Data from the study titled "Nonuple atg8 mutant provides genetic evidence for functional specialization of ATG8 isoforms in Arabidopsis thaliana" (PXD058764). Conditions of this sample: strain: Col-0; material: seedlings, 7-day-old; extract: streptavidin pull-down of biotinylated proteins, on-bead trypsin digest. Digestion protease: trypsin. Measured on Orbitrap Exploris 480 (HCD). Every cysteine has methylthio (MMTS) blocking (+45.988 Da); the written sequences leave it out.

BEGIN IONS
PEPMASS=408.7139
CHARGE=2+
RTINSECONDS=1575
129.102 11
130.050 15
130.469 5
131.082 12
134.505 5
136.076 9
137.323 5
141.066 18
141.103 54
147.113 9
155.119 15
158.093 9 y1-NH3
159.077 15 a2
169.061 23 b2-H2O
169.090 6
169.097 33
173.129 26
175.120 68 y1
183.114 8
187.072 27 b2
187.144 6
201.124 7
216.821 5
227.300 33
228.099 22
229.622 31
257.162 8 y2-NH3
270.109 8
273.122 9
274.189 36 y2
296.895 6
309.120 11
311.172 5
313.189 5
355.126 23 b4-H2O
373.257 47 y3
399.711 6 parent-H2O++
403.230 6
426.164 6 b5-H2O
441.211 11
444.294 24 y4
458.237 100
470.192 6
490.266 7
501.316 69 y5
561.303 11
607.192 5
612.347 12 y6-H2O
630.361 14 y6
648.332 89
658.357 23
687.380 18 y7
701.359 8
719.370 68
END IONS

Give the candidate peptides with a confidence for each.
EGEGAVVR
Reliability: secure